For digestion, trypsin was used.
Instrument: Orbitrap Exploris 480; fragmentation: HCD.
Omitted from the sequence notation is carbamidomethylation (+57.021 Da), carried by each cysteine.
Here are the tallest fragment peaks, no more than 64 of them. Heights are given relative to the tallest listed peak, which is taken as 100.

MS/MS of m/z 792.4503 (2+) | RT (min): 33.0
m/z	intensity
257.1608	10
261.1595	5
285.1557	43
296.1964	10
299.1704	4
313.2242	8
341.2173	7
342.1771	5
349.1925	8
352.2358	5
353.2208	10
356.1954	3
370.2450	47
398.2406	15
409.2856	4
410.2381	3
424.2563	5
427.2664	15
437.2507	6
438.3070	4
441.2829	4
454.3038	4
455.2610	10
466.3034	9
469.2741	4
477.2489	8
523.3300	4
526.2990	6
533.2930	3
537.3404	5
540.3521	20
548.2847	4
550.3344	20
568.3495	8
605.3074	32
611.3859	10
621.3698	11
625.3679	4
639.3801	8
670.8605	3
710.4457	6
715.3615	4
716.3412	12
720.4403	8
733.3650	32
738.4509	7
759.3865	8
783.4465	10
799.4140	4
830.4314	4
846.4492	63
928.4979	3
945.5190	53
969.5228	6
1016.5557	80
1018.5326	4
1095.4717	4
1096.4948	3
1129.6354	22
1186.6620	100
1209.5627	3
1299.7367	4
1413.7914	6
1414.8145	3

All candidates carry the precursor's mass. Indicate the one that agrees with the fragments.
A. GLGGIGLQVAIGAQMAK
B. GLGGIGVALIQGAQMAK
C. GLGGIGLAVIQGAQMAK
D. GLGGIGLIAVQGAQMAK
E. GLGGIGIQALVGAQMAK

Choice C (GLGGIGLAVIQGAQMAK). In terms of matched b and y ions, the counts are 13 for A, 15 for B, 18 for C, 14 for D and 13 for E.

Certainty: 0.99
Fragment assignments: [(1186.6620, "y12"), (1016.5557, "y10"), (846.4492, "y8"), (945.5190, "y9"), (370.2450, "a5"), (285.1557, "b4"), (733.3650, "y7"), (605.3074, "y6"), (1129.6354, "y11"), (550.3344, "b7-H2O"), (540.3521, "a7"), (398.2406, "b5"), (427.2664, "a6"), (716.3412, "y7-NH3"), (621.3698, "b8-H2O"), (455.2610, "b6"), (257.1608, "a4"), (783.4465, "precursor-H2O^2"), (611.3859, "a8"), (568.3495, "b7"), (639.3801, "b8"), (477.2489, "y4"), (349.1925, "y3"), (720.4403, "b9-H2O"), (341.2173, "int. VIQ"), (738.4509, "b9"), (437.2507, "b6-H2O"), (1413.7914, "y15"), (1299.7367, "y13"), (548.2847, "y5"), (299.1704, "int. IQG"), (928.4979, "y9-NH3")]